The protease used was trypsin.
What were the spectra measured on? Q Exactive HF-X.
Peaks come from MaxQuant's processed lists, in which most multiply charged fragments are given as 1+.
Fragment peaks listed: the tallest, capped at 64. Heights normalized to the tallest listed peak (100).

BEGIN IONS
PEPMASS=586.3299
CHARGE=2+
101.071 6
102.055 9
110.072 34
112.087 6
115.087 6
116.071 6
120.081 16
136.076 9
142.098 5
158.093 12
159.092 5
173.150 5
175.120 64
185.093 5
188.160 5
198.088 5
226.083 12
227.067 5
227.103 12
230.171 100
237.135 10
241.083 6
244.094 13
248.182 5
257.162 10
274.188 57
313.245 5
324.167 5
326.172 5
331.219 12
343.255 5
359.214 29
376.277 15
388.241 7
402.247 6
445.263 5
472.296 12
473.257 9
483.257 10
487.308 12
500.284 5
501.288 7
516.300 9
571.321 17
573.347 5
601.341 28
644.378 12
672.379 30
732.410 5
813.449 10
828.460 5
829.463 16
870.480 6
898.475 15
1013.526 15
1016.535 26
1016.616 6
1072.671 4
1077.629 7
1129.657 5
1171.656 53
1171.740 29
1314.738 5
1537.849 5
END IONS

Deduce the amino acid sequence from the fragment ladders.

The precursor ion at m/z 586.3299 carries charge 2+, so its neutral mass is 1170.645 Da.

The y series is read from the C-terminus and starts from water plus a proton (19.018):
y1 175.120: +156.102 = R
y2 274.188: +99.068 = V
y4 500.284: +226.096 = perhaps E + P (order unknown)
y5 571.321: +71.037 = A
y7 813.449: +242.128 = perhaps E + L/I (order unknown)
MH+ minus the last y ion: 358.20 = E with the terminal +229.16

b ions: N-terminus first, starting mass one proton (1.007):
b1 359.214: +358.207 = E with the terminal +229.16
b2 472.296: +113.082 = L/I
b3 601.341: +129.045 = E
b4 672.379: +71.038 = A
b6 898.475: +226.096 = perhaps E + P (order unknown)
MH+ less water exceeds the last b ion by 255.17, corresponding to perhaps R + V (order unknown)

Partial sequence: [TMT6plex]-ELEA[226.096 Da]VR. L is written for L/I.

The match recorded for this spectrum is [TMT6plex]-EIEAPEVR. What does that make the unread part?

PE accounts for the 226.096 gap (calc. 226.095).
The whole peptide comes to 1170.645 Da, against 1170.645 measured.

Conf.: secure
Fragment assignments: 102.055 (imm. E), 112.087 (imm. R-NH3), 158.093 (y1-NH3), 175.120 (y1), 230.171 (cleaved tag), 257.162 (y2-NH3), 274.188 (y2), 326.172 (internal-PEV), 331.219 (a1), 359.214 (b1), 472.296 (b2), 483.257 (y4-NH3), 500.284 (y4), 571.321 (y5), 573.347 (a3), 601.341 (b3), 672.379 (b4), 813.449 (y7), 870.480 (a6), 898.475 (b6), 1171.656 (parent)